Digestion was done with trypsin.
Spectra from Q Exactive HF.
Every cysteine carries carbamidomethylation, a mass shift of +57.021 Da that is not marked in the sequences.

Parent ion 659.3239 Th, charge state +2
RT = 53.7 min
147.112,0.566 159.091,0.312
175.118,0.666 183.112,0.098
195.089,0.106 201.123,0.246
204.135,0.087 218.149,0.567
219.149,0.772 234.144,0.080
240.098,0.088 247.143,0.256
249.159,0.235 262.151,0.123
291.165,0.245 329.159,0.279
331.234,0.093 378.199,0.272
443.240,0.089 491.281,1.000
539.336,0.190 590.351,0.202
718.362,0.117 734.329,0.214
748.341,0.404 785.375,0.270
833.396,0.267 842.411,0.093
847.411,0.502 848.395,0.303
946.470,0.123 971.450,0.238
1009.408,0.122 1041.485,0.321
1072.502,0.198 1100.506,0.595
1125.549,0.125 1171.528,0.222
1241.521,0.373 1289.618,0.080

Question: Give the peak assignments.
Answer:
y1 +K: 147.112
y2 +A: 218.149
y7: 946.470
b6: 785.375
b7 +W: 971.450
b8 +E: 1100.506
b9 +A: 1171.528
y2-NH3: 201.123
a8: 1072.502
immonium W: 159.091

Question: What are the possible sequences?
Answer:
1) EELRQEWEAK (0.99)

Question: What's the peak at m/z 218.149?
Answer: The identity of the m/z 218.149 peak is y2: the last 2 residues (AK), charge 1+.

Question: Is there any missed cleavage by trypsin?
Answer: 1 found, after R4.